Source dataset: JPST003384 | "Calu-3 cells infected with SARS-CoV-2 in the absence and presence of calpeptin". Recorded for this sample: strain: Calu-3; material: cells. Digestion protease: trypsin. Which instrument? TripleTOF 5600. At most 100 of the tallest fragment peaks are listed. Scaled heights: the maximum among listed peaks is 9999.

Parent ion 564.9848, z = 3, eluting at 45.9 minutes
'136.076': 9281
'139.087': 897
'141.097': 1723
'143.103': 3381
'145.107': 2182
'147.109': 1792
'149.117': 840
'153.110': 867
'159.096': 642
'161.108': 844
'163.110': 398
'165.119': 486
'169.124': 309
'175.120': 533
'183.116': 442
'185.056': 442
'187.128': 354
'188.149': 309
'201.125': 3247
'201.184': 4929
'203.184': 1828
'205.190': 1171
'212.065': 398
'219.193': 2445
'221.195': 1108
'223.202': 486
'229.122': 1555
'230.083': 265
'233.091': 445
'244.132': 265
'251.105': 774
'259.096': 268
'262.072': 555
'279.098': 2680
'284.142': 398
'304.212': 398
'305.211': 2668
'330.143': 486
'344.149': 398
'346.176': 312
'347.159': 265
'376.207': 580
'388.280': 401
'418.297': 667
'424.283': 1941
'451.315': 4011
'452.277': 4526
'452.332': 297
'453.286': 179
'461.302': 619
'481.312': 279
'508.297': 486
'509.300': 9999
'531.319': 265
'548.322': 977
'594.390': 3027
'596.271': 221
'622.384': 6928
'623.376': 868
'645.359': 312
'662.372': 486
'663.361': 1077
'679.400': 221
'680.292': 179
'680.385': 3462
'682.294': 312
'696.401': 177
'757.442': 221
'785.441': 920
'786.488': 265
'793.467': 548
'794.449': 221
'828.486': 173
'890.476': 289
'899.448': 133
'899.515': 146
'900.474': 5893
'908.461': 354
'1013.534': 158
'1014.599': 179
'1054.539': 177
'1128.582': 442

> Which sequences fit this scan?
[iTRAQ8plex]-FGIYDIDNK[iTRAQ8plex] (prob. 0.99)

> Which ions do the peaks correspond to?
136.076,Imm-Y
279.098,internal YD
305.211,tag ion
424.283,a1+
451.315,y1+
452.277,b1+
509.300,b2+
594.390,a3+
622.384,b3+
662.372,y3-H2O+
663.361,y3-NH3+
680.385,y3+
785.441,b4+
793.467,y4+
890.476,y5-H2O+
900.474,b5+
1054.539,y6-NH3+
1128.582,b7+

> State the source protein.
Copine-1 (CPNE1, Q99829), residues 76 to 84.

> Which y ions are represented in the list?
y1, y3 and y4.

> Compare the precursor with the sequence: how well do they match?
That is an error of -1.1 ppm, since the calculated m/z is 564.9854.